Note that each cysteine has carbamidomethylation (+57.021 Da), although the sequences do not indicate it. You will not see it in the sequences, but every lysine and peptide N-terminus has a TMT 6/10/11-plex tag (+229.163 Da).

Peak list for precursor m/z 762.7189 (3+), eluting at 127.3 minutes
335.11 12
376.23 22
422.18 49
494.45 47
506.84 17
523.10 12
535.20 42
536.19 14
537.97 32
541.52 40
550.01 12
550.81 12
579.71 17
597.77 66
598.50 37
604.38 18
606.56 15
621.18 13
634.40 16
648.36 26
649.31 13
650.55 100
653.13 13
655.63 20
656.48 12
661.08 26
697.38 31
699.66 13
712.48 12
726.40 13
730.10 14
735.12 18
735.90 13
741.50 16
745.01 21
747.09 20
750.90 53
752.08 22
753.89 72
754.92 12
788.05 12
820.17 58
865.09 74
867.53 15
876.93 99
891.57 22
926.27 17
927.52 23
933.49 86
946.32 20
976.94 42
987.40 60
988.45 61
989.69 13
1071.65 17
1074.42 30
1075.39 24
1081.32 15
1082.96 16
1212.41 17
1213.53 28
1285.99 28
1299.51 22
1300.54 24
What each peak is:
mz,ion
335.11,y2 +CR
422.18,y3 +S
535.20,y4 +L
648.36,y5 +I
987.40,y8 +PEI
494.45,y8++
1074.42,y9 +S
537.97,y9++
621.18,b3 +MLM(ox)
865.09,b5 +ED
1212.41,b8 +FSL
606.56,b8++
1299.51,b9 +S
650.55,b9++
820.17,b12++ +PEI
876.93,b13++ +I
976.94,b15++ +LS
1081.32,b7-H2O
597.77,b8-H2O++
867.53,b13-H2O++
536.19,y4 isotope
649.31,y5 isotope
1075.39,y9 isotope
Proposed sequence: MLM(ox)EDFSLSPEIILSCR
Conf.: weak
Close rivals: M(ox)LMEDFSLSPEIILSCR [weak]
Positional isomers that this scan does not fully resolve.
Taxon: Mus musculus

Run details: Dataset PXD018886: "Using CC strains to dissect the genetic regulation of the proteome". Source species: Mus musculus. Experimental condition: material: liver; strain: Collaborative Cross inbred strains (mixed); mixed: 10 Collaborative Cross mice of both sexes plus pooled reference channel. The peptides result from digestion with trypsin. Spectra from Orbitrap Fusion Lumos, fragmentation method CID. MS2 resolution: low (0.5 m/z tolerance).